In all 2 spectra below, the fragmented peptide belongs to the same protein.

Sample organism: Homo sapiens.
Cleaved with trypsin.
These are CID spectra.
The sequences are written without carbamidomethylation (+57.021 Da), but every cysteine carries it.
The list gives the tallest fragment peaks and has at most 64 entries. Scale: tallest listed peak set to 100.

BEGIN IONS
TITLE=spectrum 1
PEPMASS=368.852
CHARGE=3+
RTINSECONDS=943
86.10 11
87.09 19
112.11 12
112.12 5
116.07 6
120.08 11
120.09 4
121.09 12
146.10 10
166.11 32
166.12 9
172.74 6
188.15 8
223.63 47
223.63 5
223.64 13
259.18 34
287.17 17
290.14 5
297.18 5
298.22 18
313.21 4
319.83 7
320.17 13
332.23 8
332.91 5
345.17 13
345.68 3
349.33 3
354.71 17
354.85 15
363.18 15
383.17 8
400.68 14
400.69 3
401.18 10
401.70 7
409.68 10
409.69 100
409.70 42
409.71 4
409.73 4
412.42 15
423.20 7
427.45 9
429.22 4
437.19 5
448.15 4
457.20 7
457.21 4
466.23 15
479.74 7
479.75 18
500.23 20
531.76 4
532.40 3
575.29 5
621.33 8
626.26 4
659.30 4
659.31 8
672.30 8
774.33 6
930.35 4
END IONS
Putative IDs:
- [Delta:H(2)C(2)]-FLENEDRR (85%)
Matched peaks: 86.10 -> immonium L/I; 120.08 -> immonium F; 146.10 -> a1; 166.11 -> y2^2+; 223.63 -> y3^2+; 259.18 -> a2; 287.17 -> b2; 345.17 -> y5^2+; 400.68 -> y6-18^2+; 401.18 -> y6-17^2+; 409.69 -> y6^2+; 429.22 -> y3-17; 466.23 -> y7^2+; 575.29 -> y4; 659.30 -> b5; 672.30 -> y5-17; 774.33 -> b6

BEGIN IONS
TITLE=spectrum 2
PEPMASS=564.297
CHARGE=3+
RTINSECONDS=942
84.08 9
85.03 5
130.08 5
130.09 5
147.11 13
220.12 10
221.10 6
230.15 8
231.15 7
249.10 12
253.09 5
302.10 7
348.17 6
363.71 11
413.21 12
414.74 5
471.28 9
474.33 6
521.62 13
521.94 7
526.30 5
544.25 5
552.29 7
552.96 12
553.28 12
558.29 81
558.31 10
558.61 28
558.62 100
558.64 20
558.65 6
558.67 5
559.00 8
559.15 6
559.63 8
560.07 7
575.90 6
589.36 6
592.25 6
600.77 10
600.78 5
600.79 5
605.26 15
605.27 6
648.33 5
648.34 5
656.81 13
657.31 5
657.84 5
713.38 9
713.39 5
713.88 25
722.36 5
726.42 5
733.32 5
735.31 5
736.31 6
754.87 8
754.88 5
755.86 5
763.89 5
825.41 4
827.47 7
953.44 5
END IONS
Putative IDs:
- QHLENELTHDIITK (99%)
Matched peaks: 84.08 -> immonium K-17; 130.08 -> y1-17; 147.11 -> y1; 230.15 -> y2-18; 249.10 -> b2-17; 363.71 -> y6^2+; 474.33 -> y4; 526.30 -> y9-18^2+; 558.29 -> p-18^3+; 558.62 -> p-17^3+; 589.36 -> y5; 600.77 -> b10-17^2+; 605.26 -> b5-17; 648.33 -> y11-17^2+; 656.81 -> b11-18^2+; 657.31 -> b11-17^2+; 713.38 -> y12^2+; 722.36 -> b12^2+; 726.42 -> y6; 733.32 -> b6-18; 763.89 -> b13-18^2+; 827.47 -> y7

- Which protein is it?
  Alpha-1-antitrypsin (SERPINA1, P01009).

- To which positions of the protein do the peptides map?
  QHLENELTHDIITK (285-298), FLENEDRR (299-306).

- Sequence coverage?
  They cover 22 of 418 residues (5%).